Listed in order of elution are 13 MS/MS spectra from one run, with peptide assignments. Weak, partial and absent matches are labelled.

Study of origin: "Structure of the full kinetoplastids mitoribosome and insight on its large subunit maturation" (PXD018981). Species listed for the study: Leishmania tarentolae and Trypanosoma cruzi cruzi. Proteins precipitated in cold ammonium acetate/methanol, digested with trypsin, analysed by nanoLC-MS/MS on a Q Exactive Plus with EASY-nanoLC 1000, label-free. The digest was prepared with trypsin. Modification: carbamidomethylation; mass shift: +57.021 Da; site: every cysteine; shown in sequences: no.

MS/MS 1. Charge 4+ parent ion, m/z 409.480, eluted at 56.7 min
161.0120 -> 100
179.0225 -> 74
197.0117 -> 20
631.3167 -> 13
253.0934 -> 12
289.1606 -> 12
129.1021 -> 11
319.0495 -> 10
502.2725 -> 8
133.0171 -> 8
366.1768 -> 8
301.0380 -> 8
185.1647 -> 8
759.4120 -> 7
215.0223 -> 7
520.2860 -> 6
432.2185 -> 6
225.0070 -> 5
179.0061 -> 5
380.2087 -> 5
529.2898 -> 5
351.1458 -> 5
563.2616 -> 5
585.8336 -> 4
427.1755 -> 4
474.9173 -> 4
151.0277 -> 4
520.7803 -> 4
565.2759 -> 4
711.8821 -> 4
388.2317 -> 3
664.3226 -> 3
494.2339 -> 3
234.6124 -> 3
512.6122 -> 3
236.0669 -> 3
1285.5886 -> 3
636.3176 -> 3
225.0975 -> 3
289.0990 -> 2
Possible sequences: {"VIDHIQAVKENVGGR": "99%"}
Marked peaks:
- 185.1647: a(2)+
- 289.1606: y(3)+
- 366.1768: int IDH
- 380.2087: y(7)++
- 388.2317: y(4)+
- 474.9173: y(13)+++
- 494.2339: int DHIQ
- 502.2725: y(5)+
- 512.6122: y(14)+++
- 520.2860: y(10)-H2O++
- 520.7803: y(10)-NH3++
- 529.2898: y(10)++
- 585.8336: y(11)++
- 631.3167: y(6)+
- 711.8821: y(13)++
- 759.4120: y(7)+

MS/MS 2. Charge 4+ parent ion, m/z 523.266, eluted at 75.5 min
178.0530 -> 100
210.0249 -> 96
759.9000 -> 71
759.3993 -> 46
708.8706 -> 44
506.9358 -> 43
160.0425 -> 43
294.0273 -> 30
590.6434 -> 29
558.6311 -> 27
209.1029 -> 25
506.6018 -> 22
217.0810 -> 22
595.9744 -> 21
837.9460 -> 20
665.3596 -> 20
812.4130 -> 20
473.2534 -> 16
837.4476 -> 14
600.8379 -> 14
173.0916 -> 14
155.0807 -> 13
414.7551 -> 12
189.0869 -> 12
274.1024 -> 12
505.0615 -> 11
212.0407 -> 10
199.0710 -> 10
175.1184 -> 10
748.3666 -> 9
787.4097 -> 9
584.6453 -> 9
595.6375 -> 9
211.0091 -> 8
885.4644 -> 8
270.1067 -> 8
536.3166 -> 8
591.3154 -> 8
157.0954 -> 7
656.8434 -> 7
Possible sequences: {"EASEGVTSEEKDAALLRER": "90%"}
Marked peaks:
- 173.0916: a(2)+
- 175.1184: y(1)+
- 270.1067: b(3)-H2O+
- 274.1024: int SEG
- 414.7551: y(7)++
- 506.6018: y(13)+++
- 536.3166: y(9)++
- 558.6311: y(15)+++
- 600.8379: y(10)++
- 656.8434: y(11)-NH3++
- 665.3596: y(11)++
- 708.8706: y(12)++
- 759.3993: y(13)++
- 759.9000: y(13)++ 13C
- 837.4476: y(15)++
- 837.9460: y(15)++ 13C

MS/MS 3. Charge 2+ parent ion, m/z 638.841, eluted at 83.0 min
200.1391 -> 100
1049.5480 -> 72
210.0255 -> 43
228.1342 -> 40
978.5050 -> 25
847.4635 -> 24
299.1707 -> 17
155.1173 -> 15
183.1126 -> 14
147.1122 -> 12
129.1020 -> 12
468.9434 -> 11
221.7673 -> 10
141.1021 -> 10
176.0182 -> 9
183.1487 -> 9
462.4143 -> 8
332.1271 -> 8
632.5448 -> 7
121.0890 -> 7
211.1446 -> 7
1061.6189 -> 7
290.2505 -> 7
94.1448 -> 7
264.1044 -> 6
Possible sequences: {"NIAMEALQMKK": "90%"}
Marked peaks:
- 129.1020: y(1)-H2O+
- 147.1122: y(1)+
- 200.1391: a(2)+
- 228.1342: b(2)+
- 299.1707: b(3)+
- 332.1271: int AME
- 847.4635: y(7)+
- 978.5050: y(8)+
- 1049.5480: y(9)+

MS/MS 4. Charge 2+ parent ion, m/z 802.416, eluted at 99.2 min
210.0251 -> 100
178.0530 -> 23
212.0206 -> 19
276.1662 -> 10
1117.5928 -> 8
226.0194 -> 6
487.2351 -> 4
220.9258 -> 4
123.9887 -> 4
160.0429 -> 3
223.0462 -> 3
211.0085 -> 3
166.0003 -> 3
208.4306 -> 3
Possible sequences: {"SWGRPEYPLIETR": "60%"}
Marked peaks:
- 276.1662: y(2)+
- 487.2351: b(4)+
- 1117.5928: y(9)+

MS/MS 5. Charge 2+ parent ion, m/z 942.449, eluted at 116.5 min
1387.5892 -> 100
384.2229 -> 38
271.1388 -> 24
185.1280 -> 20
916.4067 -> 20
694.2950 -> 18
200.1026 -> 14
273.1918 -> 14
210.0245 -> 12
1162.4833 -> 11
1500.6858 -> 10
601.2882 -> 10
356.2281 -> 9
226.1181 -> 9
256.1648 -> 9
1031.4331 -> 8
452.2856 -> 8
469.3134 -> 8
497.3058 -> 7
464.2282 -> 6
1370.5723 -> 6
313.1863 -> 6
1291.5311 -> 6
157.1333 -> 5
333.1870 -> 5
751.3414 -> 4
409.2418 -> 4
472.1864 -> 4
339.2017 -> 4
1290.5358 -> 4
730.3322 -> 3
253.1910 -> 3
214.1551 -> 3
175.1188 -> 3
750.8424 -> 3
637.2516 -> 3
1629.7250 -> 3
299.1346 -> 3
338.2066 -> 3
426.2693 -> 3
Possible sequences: {"IAAQLPQMDWEHMSAR": "99%"}
Marked peaks:
- 157.1333: a(2)+
- 175.1188: y(1)+
- 185.1280: b(2)+
- 200.1026: int AQ
- 226.1181: int PQ
- 256.1648: b(3)+
- 271.1388: int AAQ
- 313.1863: int AQL
- 333.1870: y(3)+
- 339.2017: int QLP
- 356.2281: a(4)+
- 384.2229: b(4)+
- 464.2282: y(4)+
- 469.3134: a(5)+
- 472.1864: int PQMD
- 497.3058: b(5)+
- 601.2882: y(5)+
- 637.2516: y(10)-NH3++
- 694.2950: y(11)++
- 730.3322: y(6)+
- 750.8424: y(12)++
- 751.3414: y(12)++ 13C
- 916.4067: y(7)+
- 1031.4331: y(8)+
- 1162.4833: y(9)+
- 1290.5358: y(10)+
- 1291.5311: y(10)+ 13C
- 1370.5723: y(11)-NH3+
- 1387.5892: y(11)+
- 1500.6858: y(12)+

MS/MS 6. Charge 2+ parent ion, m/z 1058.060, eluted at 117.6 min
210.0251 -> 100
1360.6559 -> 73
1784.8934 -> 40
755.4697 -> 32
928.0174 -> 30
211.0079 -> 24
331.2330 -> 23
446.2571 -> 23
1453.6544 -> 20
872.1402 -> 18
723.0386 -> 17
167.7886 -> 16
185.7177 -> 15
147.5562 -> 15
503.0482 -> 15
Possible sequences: {"MESTAVSREQLQPVLDALK": "60%"}
Marked peaks:
- 331.2330: y(3)+
- 446.2571: y(4)+
- 755.4697: y(7)+
- 928.0174: y(17)++
- 1360.6559: b(12)+
- 1784.8934: b(16)+

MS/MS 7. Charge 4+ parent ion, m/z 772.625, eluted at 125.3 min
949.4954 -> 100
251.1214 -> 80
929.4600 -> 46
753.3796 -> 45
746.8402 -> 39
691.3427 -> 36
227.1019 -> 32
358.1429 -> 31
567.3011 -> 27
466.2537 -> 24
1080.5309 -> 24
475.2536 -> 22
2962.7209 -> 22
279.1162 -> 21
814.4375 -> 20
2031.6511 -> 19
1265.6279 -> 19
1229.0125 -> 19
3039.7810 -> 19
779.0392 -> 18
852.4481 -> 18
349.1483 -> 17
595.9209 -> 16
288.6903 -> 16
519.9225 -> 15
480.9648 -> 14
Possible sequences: {"MFPEMIGKSGEPVQQYGQMPVWTGPHR": "90%"}
Marked peaks:
- 227.1019: int PE
- 251.1214: a(2)+
- 279.1162: b(2)+
- 349.1483: int QYG
- 358.1429: int PEM
- 466.2537: y(4)+
- 475.2536: y(8)++
- 567.3011: y(5)+
- 753.3796: y(6)+
- 852.4481: y(7)+
- 949.4954: y(8)+
- 1080.5309: y(9)+
- 1265.6279: y(11)+

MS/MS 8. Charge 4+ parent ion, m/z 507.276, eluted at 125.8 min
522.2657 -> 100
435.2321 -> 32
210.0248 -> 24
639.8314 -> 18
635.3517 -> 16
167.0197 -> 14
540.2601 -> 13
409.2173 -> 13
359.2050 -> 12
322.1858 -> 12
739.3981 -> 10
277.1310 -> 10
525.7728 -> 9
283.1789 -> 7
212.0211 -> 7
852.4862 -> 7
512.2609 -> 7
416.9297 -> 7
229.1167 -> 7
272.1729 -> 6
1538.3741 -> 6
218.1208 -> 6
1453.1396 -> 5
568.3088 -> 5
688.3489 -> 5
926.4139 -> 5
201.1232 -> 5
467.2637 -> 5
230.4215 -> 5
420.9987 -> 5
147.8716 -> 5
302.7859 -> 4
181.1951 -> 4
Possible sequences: {"ALHSMPGKEVLDLISPRY": "90%"}
Marked peaks:
- 201.1232: int IS
- 218.1208: y(3)++
- 229.1167: int EV
- 322.1858: b(3)+
- 409.2173: b(4)+
- 435.2321: y(3)+
- 512.2609: a(5)+
- 522.2657: y(4)+
- 525.7728: b(10)++
- 540.2601: b(5)+
- 635.3517: y(5)+
- 639.8314: b(12)++

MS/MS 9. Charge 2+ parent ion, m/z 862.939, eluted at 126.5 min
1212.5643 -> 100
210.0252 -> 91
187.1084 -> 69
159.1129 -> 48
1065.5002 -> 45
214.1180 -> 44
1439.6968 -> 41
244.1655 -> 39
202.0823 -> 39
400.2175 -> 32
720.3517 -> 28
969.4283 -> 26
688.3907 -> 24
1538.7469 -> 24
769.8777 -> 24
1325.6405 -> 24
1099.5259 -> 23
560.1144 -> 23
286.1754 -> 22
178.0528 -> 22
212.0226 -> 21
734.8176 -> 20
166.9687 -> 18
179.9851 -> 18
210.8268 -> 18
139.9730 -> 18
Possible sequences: {"SVVNIFCEFEGKAPK": "90%"}
Marked peaks:
- 159.1129: a(2)+
- 187.1084: b(2)+
- 214.1180: int VN
- 244.1655: y(2)+
- 286.1754: b(3)+
- 400.2175: b(4)+
- 720.3517: y(12)++
- 769.8777: y(13)++
- 1065.5002: y(9)+
- 1212.5643: y(10)+
- 1325.6405: y(11)+
- 1439.6968: y(12)+
- 1538.7469: y(13)+

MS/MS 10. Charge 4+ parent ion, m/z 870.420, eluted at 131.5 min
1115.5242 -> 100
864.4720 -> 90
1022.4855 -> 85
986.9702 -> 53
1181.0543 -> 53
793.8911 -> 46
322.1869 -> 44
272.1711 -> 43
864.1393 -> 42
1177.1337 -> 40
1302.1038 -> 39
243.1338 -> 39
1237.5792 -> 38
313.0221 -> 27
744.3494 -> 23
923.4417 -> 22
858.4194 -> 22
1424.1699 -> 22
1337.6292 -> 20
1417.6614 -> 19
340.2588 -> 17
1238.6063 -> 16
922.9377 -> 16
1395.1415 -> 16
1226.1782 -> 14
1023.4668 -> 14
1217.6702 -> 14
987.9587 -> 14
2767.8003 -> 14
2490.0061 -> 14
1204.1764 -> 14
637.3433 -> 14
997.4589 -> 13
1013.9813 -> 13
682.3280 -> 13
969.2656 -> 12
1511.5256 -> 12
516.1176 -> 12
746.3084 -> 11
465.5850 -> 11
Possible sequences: {"LLLDYGNAELM(+15.99)WAQEEPRNQGAYYHVEPR": "90%"}
Marked peaks:
- 272.1711: y(2)+
- 340.2588: b(3)+
- 637.3433: y(5)+
- 793.8911: y(13)++
- 858.4194: y(14)++
- 922.9377: y(15)++
- 923.4417: y(15)++ 13C
- 986.9702: y(16)++
- 1013.9813: y(17)-NH3++
- 1022.4855: y(17)++
- 1115.5242: y(18)++
- 1417.6614: b(12)-H2O+

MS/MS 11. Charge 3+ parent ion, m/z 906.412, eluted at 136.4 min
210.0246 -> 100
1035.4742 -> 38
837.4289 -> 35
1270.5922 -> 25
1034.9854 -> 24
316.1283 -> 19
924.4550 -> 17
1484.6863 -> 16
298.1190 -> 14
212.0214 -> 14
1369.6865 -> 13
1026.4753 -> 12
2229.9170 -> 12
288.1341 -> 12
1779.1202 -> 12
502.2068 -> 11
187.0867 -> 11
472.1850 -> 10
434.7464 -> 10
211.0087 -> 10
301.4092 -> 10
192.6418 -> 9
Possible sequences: {"EWWFPNEMLDVTNMSPGSNHGLR": "90%"}
Marked peaks:
- 288.1341: a(2)+
- 298.1190: b(2)-H2O+
- 316.1283: b(2)+
- 472.1850: int PNEM
- 502.2068: b(3)+
- 837.4289: y(8)+
- 924.4550: y(9)+
- 1034.9854: y(19)++
- 1270.5922: y(12)+
- 1484.6863: y(14)+

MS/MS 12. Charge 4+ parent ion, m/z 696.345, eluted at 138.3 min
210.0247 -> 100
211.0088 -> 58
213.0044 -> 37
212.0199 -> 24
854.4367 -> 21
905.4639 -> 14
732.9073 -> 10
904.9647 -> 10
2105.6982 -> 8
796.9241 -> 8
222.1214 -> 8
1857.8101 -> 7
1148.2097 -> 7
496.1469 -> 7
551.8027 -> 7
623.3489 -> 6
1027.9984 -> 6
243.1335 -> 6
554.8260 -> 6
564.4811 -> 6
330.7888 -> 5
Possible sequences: {"LESGEVLDMTDEAFGRYELELLPR": "90%"}
Marked peaks:
- 243.1335: b(2)+
- 623.3489: y(10)++
- 796.9241: y(13)++
- 854.4367: y(14)++
- 904.9647: y(15)++
- 905.4639: y(15)++ 13C
- 1027.9984: y(17)++

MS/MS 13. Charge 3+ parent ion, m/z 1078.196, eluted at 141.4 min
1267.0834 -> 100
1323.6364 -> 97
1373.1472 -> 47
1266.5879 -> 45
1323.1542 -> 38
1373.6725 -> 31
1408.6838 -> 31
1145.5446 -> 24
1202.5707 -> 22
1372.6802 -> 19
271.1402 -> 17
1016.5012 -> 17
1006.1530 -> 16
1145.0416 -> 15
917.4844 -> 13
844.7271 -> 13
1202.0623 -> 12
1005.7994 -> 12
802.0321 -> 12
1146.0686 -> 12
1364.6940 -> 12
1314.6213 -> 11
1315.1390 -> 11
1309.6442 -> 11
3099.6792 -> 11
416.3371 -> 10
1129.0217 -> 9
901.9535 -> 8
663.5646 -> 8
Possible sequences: {"YIGRPTAASPSTGYGSVHVEEENELVAQALS": "90%"}
Marked peaks:
- 271.1402: int AQA
- 901.9535: b(18)++
- 917.4844: b(9)+
- 1145.0416: b(22)++
- 1145.5446: b(22)++ 13C
- 1202.0623: b(23)++
- 1202.5707: y(11)+
- 1266.5879: b(24)++
- 1267.0834: b(24)++ 13C
- 1314.6213: y(12)-NH3+
- 1315.1390: y(26)-NH3++
- 1323.6364: y(26)++
- 1372.6802: b(26)++